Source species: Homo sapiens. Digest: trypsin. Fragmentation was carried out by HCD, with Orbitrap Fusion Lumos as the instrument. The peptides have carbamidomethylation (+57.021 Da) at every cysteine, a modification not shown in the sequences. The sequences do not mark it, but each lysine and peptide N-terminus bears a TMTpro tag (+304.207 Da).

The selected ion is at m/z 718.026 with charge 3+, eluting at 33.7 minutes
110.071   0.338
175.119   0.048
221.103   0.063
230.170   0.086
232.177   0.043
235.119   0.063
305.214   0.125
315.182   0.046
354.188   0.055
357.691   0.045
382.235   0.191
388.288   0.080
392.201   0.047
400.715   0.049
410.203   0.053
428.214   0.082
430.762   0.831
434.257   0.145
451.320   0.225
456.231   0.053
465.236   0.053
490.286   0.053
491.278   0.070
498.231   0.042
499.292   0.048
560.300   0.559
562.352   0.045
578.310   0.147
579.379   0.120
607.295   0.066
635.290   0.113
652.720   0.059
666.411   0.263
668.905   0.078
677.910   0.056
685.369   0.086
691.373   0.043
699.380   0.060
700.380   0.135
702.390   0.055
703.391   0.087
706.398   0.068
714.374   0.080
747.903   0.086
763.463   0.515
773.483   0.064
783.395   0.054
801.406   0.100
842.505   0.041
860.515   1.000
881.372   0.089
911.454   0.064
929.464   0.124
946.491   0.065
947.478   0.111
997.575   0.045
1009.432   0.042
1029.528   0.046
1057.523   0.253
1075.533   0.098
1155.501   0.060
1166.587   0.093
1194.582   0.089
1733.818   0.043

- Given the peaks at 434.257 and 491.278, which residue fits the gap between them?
  gap=57.021; residue=glycine (G); residue mass=57.021

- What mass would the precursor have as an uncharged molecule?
  The value is 2151.056 Da, the product of (m/z − 1.00728) and 3.

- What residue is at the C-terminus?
  Lysine, i.e. K.

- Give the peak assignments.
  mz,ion
860.515,y5
430.762,y5^2
560.300,b3-H3PO4
763.463,y4
110.071,immonium H
666.411,y3
1057.523,b8-H3PO4
451.320,y1
382.235,y4^2
434.257,b1
305.214,tag ion
929.464,b7-H3PO4
579.379,y2
635.290,PGSQQH internal
801.406,b6-H3PO4
1194.582,b9-H3PO4
881.372,b6-H2O
747.903,y11^2
685.369,precursor-H3PO4^3
714.374,b5-H3PO4
491.278,b2
235.119,HP internal
699.380,y10^2
1155.501,b8
490.286,y6-H2O^2
410.203,PPSQ internal
499.292,y6^2
997.575,y6
562.352,y2-NH3
498.231,PGSQQ internal
1009.432,b7-H2O
842.505,y5-H2O

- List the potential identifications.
    EGS(+79.97)PGSQQHPPSQK (confident)

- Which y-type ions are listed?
  y1, y2, y3, y4, y5, y6, y10 and y11.

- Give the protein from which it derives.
  Protein Shroom2 (SHROOM2, Q13796), residues 972 to 985.